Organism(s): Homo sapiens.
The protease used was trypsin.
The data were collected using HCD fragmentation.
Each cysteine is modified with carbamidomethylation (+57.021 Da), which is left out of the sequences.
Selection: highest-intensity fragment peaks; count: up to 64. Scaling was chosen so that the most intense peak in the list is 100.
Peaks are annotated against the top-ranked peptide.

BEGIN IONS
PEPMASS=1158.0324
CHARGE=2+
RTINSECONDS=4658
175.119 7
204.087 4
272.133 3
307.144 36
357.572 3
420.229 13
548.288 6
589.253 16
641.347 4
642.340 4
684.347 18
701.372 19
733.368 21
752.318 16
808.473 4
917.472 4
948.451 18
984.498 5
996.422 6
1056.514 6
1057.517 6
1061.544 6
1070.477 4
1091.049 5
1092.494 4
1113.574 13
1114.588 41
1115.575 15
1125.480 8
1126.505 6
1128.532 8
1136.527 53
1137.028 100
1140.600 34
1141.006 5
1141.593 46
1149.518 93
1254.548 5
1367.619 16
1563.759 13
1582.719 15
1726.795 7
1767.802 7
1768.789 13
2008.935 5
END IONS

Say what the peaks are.
307.14 y2 +CK
420.23 y3 +L
548.29 y4 +Q
733.37 y6 +GQ
948.45 y8 +SQ
1061.54 y9 +L
1563.76 y13
1726.80 y14 +Y
1056.51 y17++ +TQR
589.25 b4
752.32 b5 +Y
1125.48 b8 +PFE
1367.62 b10 +EL
1582.72 b12 +SQ
1767.80 b14 +GQ
2008.94 b16 +QL
1149.52 precursor-NH3++

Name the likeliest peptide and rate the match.
* [+43.0058]-CTQRYPFEELSQGQQLCK, 0.99

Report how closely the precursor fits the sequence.
Since the calculated m/z is 1158.0308, the error works out to +1.4 ppm.

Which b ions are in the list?
b4, b5, b8, b10, b12, b14 and b16.

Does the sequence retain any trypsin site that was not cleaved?
1 (after R4).